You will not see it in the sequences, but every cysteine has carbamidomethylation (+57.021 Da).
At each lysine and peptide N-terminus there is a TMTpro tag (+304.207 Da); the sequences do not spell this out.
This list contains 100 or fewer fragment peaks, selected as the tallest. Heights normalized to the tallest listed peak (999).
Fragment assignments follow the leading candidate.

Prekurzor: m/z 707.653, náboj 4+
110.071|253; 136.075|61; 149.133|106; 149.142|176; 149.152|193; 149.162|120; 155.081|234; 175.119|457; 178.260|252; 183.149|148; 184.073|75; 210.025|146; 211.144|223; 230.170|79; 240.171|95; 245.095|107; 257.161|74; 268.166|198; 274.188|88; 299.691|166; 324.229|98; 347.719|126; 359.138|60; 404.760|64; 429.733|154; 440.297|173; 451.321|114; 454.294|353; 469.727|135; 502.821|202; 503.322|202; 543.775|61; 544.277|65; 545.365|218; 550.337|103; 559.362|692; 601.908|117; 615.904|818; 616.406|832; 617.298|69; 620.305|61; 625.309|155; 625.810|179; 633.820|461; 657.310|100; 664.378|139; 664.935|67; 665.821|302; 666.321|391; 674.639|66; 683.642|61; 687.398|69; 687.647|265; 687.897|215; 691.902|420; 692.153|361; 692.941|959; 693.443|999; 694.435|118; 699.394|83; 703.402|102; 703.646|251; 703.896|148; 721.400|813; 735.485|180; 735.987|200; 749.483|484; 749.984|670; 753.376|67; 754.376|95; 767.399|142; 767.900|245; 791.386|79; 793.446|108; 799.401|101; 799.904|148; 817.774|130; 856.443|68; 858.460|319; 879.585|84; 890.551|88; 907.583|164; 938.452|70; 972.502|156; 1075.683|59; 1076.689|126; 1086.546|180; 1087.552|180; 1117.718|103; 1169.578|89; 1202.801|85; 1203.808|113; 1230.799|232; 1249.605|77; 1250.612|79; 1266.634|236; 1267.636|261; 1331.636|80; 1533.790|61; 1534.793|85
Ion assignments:
175.119,y1 +R
274.188,y2 +V
550.337,y4 +YI
664.378,y5 +N
721.400,y6 +G
858.460,y7 +H
429.733,y7++
972.502,y8 +N
1086.546,y9 +N
543.775,y9++
617.298,y10++ +M[+15.9949]
665.821,y11++ +P
799.401,y14++ +PGL
299.691,b2++ +HR
404.760,b4++ +IP
907.583,b5 +V
454.294,b5++
502.821,b6++ +P
1117.718,b7 +I
559.362,b7++
1230.799,b8 +L
615.904,b8++
692.941,b10++ +PG
749.483,b11++ +L
257.161,y2-NH3
1169.578,y10-CH4SO
1266.634,y11-CH4SO
633.820,y11-CH4SO++
657.310,y11-NH3++
1533.790,y14-CH4SO
767.399,y14-CH4SO++
693.443,b3-H2O
694.435,b3-NH3
347.719,b3-NH3++
890.551,b5-NH3
879.585,a5
1202.801,a8
703.402,prec-NH3++++
155.081,internal PG
183.149,internal IP-CO
211.144,internal IP
245.095,internal PM[+15.9949]
268.166,internal LPG
324.229,internal PIL
359.138,internal PM[+15.9949]N
110.071,imm(H)
136.075,imm(Y)
503.322,b6++ 13C
544.277,y9++ 13C
616.406,b8++ 13C
666.321,y11++ 13C
703.646,prec-NH3++++ 13C
703.896,prec-NH3++++ 13C2
749.984,b11++ 13C
767.900,y14-CH4SO++ 13C
799.904,y14++ 13C
1087.552,y9 13C
1203.808,a8 13C
1267.636,y11-CH4SO 13C
1534.793,y14-CH4SO 13C
Peptide matches:
1. HRIPVPILPGLPM[+15.9949]NNHGNYIVR (99%)
Modifications: oxidation on M13; Theoretical neutral mass: 2826.5764 Da; Share of listed intensity explained: 73%; Backbone bonds with an ion: 17 of 21; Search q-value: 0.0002; Protein match: Electron transfer flavoprotein-ubiquinone oxidoreductase, mitochondrial (Etfdh, Q921G7); Protein positions: 153-174; Observed mass: 2826.583 Da

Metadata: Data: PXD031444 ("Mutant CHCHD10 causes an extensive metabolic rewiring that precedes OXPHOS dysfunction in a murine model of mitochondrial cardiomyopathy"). Derived from Mus musculus. Protease used: trypsin. Fragmentation by HCD; spectra measured on Orbitrap Fusion Lumos.